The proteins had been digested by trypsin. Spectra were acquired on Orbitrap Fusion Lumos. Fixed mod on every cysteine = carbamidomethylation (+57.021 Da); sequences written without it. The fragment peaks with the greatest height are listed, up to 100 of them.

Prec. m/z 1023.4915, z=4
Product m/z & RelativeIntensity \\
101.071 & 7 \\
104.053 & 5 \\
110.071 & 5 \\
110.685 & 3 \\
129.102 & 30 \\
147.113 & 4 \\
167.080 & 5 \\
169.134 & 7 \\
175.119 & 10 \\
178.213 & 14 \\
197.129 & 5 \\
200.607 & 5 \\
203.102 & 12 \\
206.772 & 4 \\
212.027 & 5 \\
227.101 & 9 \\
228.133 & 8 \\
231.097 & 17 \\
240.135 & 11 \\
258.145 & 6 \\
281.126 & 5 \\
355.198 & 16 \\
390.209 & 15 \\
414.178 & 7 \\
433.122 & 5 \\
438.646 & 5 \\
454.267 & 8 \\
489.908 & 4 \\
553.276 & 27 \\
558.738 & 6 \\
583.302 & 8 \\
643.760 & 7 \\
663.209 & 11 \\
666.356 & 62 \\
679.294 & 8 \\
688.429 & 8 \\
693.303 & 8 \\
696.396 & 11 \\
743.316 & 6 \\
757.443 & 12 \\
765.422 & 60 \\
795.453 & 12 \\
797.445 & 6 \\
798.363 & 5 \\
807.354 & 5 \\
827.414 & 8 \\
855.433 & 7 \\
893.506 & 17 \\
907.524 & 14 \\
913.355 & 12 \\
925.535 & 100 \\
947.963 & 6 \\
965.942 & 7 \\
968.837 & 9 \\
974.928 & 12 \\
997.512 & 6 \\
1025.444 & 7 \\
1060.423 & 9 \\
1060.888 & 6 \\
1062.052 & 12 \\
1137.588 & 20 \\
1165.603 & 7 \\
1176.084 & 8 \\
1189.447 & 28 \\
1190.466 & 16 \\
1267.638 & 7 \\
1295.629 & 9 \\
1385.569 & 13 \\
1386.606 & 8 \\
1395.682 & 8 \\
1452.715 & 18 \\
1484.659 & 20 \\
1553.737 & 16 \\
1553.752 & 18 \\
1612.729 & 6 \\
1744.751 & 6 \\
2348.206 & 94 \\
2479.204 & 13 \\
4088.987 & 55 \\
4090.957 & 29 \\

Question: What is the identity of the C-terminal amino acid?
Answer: Arginine [R].

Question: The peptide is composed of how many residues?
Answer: 35 residues long.

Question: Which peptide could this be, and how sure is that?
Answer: TEDSDDIHFEPVVQMPEKVELVTGEEDEKVLYSQR (secure, 99%)

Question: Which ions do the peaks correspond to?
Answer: 2348.206 -> y20 | 666.356 -> y5 | 765.422 -> y6 | 4090.957 -> prec | 1189.447 -> b10 | 553.276 -> y4 | 1137.588 -> y9 | 1484.659 -> b13 | 1452.715 -> y12 | 893.506 -> y7 | 231.097 -> b2 | 355.198 -> internal PEK | 1553.737 -> y13 | 390.209 -> y3 | 2479.204 -> y21 | 1385.569 -> b12 | 203.102 -> a2 | 913.355 -> b8 | 663.209 -> b6 | 240.135 -> internal EK-H2O | 696.396 -> internal PEKVEL | 175.119 -> y1 | 227.101 -> internal EP | 1295.629 -> y22-NH3^2 | 1060.423 -> b9 | 228.133 -> internal VQ | 1395.682 -> y11 | 454.267 -> internal PEKV | 693.303 -> b12^2 | 101.071 -> immonium Q | 643.760 -> b11^2 | 169.134 -> internal PV-CO | 1165.603 -> y20-H2O^2 | 414.178 -> internal HFE | 258.145 -> internal EK | 1612.729 -> b14 | 947.963 -> y16^2 | 997.512 -> y17^2 | 433.122 -> internal DSDD | 197.129 -> internal PV | 110.071 -> immonium H | 104.053 -> immonium M